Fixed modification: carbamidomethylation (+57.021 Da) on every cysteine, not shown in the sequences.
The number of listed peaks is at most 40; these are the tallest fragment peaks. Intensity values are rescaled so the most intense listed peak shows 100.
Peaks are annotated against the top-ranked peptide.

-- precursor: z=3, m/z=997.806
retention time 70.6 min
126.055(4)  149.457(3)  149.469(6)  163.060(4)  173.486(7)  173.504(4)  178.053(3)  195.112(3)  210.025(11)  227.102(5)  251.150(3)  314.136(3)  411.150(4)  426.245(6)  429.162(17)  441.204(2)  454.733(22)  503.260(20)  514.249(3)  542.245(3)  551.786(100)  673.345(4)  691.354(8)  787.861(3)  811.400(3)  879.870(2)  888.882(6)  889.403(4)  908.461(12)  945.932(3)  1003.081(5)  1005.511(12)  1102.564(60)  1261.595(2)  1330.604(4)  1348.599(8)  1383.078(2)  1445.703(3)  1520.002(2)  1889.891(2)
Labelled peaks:
* 426.25 = y(4)
* 811.40 = y(8)
* 908.46 = y(9) +P
* 454.73 = y(9)++
* 1005.51 = y(10) +P
* 503.26 = y(10)++
* 1102.56 = y(11) +P
* 551.79 = y(11)++
* 251.15 = b(2) +IH
* 691.35 = b(6)
* 1261.60 = b(11)
* 1348.60 = b(12) +S
* 787.86 = b(14)++ +PE
* 888.88 = b(16)++ +SD
* 673.35 = b(6)-H2O
* 514.25 = b(9)-H2O++
* 1330.60 = b(12)-H2O
* 879.87 = b(16)-H2O++
* 195.11 = internal-PP
* 227.10 = internal-PE
* 314.14 = internal-SPE
* 429.16 = internal-PESD
* 542.25 = internal-PESDI
Proposed peptide: IHPQSQPQEDTSPESDIPPPPNSSPPGR
Reliability: 90%
Not ruled out: none found
Calculated monoisotopic mass: 2990.4006 Da
Share of listed intensity explained: 82%
Cleavages seen: 11 of 27
Species: Mus musculus
Residues whose order the peaks leave open: I1-H2, P3-Q6, P7-T11, P13-E14, S15-D16, P21-S24, P25-R28

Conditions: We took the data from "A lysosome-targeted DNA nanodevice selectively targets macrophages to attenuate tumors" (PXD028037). The sample under study is from Mus musculus. Digest: trypsin. Instrument used: Orbitrap Fusion Lumos. Fragmentation used: HCD.